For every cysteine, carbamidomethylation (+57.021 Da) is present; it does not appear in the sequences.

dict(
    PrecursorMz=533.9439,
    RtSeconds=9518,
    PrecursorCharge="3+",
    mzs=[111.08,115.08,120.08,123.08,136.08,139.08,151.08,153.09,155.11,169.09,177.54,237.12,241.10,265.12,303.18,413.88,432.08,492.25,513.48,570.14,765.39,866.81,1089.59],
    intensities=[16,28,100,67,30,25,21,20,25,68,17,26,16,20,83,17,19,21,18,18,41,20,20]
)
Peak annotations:
303.18 y2
765.39 y6
265.12 b2
492.25 b4
237.12 a2
120.08 imm. F
136.08 imm. Y
Plausible peptides:
- TYINPFVSFIDQR 90%
Modifications: none | Share of listed intensity explained: 44% | Cleavages seen: 4 of 12 | Protein: SEC24 homolog B, COPII coat complex component (Sec24b, Q80ZX0) | Residues: 593-605 | Precursor neutral mass: 1598.810 Da

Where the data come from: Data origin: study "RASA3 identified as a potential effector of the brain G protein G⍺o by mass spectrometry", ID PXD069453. Sample: Mus musculus. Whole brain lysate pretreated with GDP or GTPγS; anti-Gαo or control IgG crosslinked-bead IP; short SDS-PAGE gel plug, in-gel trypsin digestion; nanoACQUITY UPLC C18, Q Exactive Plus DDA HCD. Sample conditions: material: whole brain lysate immunoprecipitate; treatment: anti-Gαo IP, GTPγS; dose: 100 µM nucleotide; extract: gel plug in-gel tryptic digest. Digestion: trypsin. These are HCD spectra acquired on Q Exactive Plus.